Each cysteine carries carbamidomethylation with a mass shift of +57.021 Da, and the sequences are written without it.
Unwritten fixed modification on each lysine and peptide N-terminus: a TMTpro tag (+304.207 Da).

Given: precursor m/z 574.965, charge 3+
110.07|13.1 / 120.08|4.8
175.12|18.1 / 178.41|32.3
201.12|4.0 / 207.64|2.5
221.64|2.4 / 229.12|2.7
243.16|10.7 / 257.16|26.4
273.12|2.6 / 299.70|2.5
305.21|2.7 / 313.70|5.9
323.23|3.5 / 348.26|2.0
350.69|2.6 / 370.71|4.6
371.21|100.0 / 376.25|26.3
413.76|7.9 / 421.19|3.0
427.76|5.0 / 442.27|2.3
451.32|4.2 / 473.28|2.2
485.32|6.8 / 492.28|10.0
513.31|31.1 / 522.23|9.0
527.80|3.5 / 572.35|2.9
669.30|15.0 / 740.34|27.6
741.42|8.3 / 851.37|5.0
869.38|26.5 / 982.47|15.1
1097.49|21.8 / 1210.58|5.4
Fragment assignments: y1 175.12, y3 421.19, y4 522.23, y5 669.30, y6 740.34, y7 869.38, y8 982.47, y9 1097.49, y10 1210.58, b1 376.25, b2 513.31, b2^2+ 257.16, b3^2+ 313.70, b4 741.42, b4^2+ 371.21, b5^2+ 427.76, b6^2+ 492.28, b7^2+ 527.80, y2-NH3 273.12, y7-H2O 851.37, a1 348.26, a2 485.32, int. LD-CO 201.12, int. LD 229.12, immonium H 110.07, immonium F 120.08, intact tag 305.21
Shortlist:
  AHLDIEAFTMDR, probability 99%
Mods: only the fixed ones
Elemental formula: C69[13C]7H120N18[15N]2O23S
Intensity explained: 83%
Species: Homo sapiens
Specificity: one end was not made by the enzyme
Order not fixed by the main ion series: M10-D11

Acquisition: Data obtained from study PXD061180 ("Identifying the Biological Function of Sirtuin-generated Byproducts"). Source organism: Homo sapiens. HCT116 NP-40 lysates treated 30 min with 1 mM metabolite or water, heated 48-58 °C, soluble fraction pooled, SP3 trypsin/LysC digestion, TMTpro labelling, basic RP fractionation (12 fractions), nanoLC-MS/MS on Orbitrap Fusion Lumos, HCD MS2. The sample: strain: HCT116; material: cell lysate; extract: soluble fraction after 48-58 °C heat gradient; multiplexed treatments: water control, O-acetyl-ADP-ribose, ADP-ribose, nicotinamide, NAD, AMP (1 mM each). Peptides were generated by digestion with trypsin. Precursors were fragmented using HCD; instrument: Orbitrap Fusion Lumos.